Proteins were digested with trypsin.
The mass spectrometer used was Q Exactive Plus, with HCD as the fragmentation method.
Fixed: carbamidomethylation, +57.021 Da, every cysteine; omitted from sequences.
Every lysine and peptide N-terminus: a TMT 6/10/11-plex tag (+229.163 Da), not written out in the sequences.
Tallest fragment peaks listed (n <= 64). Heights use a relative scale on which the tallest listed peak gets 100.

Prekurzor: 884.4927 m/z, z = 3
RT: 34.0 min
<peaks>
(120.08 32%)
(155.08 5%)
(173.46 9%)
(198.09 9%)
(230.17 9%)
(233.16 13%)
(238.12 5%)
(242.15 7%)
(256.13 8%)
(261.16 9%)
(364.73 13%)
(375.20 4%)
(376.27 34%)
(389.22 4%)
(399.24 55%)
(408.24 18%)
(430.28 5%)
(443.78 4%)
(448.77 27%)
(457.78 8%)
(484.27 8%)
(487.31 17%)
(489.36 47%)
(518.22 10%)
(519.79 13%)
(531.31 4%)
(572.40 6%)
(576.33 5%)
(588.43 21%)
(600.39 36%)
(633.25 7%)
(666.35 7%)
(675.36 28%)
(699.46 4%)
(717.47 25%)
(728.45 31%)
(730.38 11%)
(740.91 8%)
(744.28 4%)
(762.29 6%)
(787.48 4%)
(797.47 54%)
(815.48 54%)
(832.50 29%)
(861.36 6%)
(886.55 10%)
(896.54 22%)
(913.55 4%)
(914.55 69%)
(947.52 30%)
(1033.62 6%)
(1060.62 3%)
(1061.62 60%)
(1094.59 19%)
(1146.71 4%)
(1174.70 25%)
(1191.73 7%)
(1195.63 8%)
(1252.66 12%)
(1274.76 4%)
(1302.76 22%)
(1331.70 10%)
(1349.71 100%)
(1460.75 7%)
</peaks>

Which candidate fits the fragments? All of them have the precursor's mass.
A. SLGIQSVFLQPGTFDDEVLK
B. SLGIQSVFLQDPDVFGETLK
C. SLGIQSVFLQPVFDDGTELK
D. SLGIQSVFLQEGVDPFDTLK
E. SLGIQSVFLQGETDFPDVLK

A; SLGIQSVFLQPGTFDDEVLK. Matched b and y fragment ions: 20 for A, 13 for B, 14 for C, 13 for D and 14 for E.

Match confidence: 99%
Peak labels:
y1	376.27
y2	489.36
y3	588.43
y4	717.47
y5	832.50
y6	947.52
y7	1094.59
y8	1195.63
y9	1252.66
y10	1349.71
y10²⁺	675.36
b2	430.28
b3	487.31
b4	600.39
b5	728.45
b6	815.48
b7	914.55
b8	1061.62
b9	1174.70
b10	1302.76
y4-H2O	699.46
y10-H2O	1331.70
y10-H2O²⁺	666.35
y11-NH3	1460.75
y11-H2O²⁺	730.38
b6-H2O	797.47
b7-H2O	896.54
a4	572.40
a6	787.48
a7	886.55
a8	1033.62
a9	1146.71
a10	1274.76
PG internal	155.08
FL-CO internal	233.16
PGT-H2O internal	238.12
IQ internal	242.15
PGT internal	256.13
FL internal	261.16
FLQ internal	389.22
PGTFD internal	518.22
PGTFDD internal	633.25
Imm-F	120.08
cleaved tag	230.17